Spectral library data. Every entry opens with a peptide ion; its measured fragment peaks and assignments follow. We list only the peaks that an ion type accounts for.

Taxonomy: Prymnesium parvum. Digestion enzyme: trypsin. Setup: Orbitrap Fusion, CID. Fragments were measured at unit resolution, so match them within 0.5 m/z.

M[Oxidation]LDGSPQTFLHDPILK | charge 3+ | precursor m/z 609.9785
233.12 29 a2
260.21 4 y2
261.15 17 b2
376.18 11 b3
470.31 28 y4
482.85 19 y8-H2O++
491.75 4 y8++
520.28 6 b5
654.92 22 y11++
679.76 11 b12++
698.46 6 y12++
722.47 12 y6
726.92 36 y13++
784.37 100 y14++
828.42 9 b8-H2O
829.43 5 b8-H2O 13C
835.47 10 y7
836.54 4 y7 13C
840.94 9 y15++
ID confidence: very strong, 99%

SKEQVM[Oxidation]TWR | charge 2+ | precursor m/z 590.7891
175.14 8 y1
198.15 6 b2-H2O
216.10 29 b2
327.13 12 b3-H2O
345.18 22 b3
361.13 11 y2
362.25 2 y2 13C
456.31 6 b4-NH3
462.22 18 y3
473.25 6 b4
547.28 11 y8++
554.33 4 b5-H2O
555.31 7 b5-NH3
572.38 76 b5
573.20 16 b5 13C
581.79 50 precursor-H2O++
609.34 31 y4
708.40 24 y5
719.33 5 b6
836.45 45 y6
947.55 6 y7-H2O
965.48 100 y7
988.51 3 b8-H2O
1006.54 8 b8
ID confidence: very strong, 99%